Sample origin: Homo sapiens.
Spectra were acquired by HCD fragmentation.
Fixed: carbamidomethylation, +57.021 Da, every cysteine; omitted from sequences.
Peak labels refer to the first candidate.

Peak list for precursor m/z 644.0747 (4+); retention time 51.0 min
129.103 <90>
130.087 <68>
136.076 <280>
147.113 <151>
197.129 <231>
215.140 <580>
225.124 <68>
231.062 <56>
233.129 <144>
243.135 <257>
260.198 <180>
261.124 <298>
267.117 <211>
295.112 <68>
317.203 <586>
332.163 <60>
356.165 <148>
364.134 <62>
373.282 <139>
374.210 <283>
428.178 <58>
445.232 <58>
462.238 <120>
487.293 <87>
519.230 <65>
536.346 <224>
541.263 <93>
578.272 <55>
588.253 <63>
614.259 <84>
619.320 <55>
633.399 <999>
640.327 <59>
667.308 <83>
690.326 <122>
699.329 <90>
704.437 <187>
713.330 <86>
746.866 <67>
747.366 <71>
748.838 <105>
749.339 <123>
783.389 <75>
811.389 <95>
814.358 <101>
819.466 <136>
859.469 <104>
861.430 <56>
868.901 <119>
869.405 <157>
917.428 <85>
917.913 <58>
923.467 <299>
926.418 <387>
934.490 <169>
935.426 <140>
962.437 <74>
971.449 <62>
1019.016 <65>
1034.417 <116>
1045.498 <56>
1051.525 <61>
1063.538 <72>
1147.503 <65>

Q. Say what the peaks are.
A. 147.113 -> y1 +K, 260.198 -> y2 +L, 373.282 -> y3 +I, 536.346 -> y4 +Y, 633.399 -> y5 +P, 317.203 -> y5++, 704.437 -> y6 +A, 819.466 -> y7 +D, 934.490 -> y8 +D, 1063.538 -> y9 +E, 1019.016 -> y18++, 243.135 -> b2 +EI, 699.329 -> b12++, 935.426 -> b16++, 129.103 -> y1-H2O, 130.087 -> y1-NH3, 225.124 -> b2-H2O, 356.165 -> b3-H2O, 519.230 -> b4-H2O, 690.326 -> b12-H2O++, 746.866 -> b13-H2O++, 811.389 -> b14-H2O++, 868.901 -> b15-H2O++, 926.418 -> b16-H2O++, 215.140 -> a2, 231.062 -> internal DD, 233.129 -> internal PY-CO, 261.124 -> internal PY, 267.117 -> internal MY-CO, 295.112 -> internal MY, 332.163 -> internal APY, 374.210 -> internal PYI, 445.232 -> internal IGHH, 487.293 -> internal PYIL, 136.076 -> imm(Y), 747.366 -> b13-H2O++ isotope, 869.405 -> b15-H2O++ isotope

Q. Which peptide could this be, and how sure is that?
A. EIMYSVIGHHETLEDDAPYILK
Estimated probability: 99%

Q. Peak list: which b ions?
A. b2, b12 and b16.

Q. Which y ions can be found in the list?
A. y1, y2, y3, y4, y5, y6, y7, y8, y9 and y18.

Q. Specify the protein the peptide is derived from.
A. Carbohydrate sulfotransferase 10 (CHST10, O43529), residues 274 to 295.